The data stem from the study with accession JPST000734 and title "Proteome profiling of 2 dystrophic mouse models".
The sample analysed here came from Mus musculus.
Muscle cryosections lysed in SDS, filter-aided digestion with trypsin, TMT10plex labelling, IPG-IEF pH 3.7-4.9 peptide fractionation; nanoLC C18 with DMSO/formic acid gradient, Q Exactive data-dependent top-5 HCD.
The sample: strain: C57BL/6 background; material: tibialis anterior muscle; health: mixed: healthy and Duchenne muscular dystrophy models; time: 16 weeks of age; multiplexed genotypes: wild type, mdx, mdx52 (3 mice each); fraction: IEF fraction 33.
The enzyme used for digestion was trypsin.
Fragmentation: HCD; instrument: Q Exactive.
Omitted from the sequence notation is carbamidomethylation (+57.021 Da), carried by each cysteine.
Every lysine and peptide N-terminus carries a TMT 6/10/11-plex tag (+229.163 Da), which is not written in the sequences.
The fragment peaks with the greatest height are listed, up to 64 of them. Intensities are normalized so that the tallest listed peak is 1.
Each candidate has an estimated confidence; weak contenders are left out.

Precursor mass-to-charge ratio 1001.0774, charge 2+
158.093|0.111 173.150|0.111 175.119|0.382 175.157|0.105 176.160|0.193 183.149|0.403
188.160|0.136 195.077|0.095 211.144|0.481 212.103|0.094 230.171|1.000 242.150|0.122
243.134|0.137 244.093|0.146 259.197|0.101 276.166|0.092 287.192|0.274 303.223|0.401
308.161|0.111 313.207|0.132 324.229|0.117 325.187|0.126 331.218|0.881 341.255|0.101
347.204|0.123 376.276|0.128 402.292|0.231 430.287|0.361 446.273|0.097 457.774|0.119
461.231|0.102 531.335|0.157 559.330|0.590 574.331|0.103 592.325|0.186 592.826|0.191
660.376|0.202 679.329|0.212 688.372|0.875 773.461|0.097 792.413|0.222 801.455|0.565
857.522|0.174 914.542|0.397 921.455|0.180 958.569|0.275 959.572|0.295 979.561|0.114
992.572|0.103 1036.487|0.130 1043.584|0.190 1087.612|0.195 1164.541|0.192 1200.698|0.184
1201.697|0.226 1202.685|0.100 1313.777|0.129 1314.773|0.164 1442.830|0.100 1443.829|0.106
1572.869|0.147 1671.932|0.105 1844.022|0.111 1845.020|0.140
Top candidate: TVEELLETGLIQVATR (secure, 99%)
Chemical formula: C85[13C]4H154N21[15N]O29 | Monoisotopic mass: 2000.1357 Da | Explained intensity: 64% | Cleavages seen: 13 of 15 | Source protein: Kinectin (Ktn1, Q61595) | Position in protein: 749-764 | Species: Mus musculus | Precursor neutral mass: 2000.140 Da
Fragment annotation: {"y1-NH3": 158.093, "y1": 175.119, "intact tag": 230.171, "internal IQ": 242.150, "internal EL": 243.134, "y2": 276.166, "a1": 303.223, "b1": 331.218, "y3": 347.204, "a2": 402.292, "b2": 430.287, "y4": 446.273, "a3": 531.335, "b3": 559.330, "y5": 574.331, "a4": 660.376, "b4": 688.372, "a5": 773.461, "b5": 801.455, "y8": 857.522, "b6": 914.542, "y9": 958.569, "y9 M+1": 959.572, "precursor-NH3++": 992.572, "b7": 1043.584, "y10": 1087.612, "y11": 1200.698, "y11 M+1": 1201.697, "y12": 1313.777, "y12 M+1": 1314.773, "y13": 1442.830, "y13 M+1": 1443.829}